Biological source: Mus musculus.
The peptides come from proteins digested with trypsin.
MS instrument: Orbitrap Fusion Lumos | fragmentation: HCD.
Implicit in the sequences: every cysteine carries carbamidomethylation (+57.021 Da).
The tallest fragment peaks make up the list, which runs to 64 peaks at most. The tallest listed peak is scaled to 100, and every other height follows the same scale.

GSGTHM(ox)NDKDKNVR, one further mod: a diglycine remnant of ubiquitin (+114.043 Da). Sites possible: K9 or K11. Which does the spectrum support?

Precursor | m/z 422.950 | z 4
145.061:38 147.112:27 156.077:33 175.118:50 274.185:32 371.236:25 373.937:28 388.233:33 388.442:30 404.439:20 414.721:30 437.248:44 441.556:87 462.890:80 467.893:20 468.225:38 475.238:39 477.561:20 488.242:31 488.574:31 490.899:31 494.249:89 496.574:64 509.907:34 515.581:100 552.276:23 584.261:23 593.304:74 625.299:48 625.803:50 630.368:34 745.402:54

The ions y4 at 630.368 and y5 at 745.402 fit K11 and not K9. Assigned site K11: GSGTHM(ox)NDKDK(gg)NVR.

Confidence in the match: 98%
Annotated peaks: 175.118 -> y1 | 274.185 -> y2 | 388.233 -> y3 | 630.368 -> y4 | 745.402 -> y5 | 437.248 -> y6++ | 625.299 -> y9++ | 462.890 -> y10+++ | 496.574 -> y11+++ | 515.581 -> y12+++ | 145.061 -> b2 | 593.304 -> y9-CH4SO++ | 625.803 -> y9++ isotope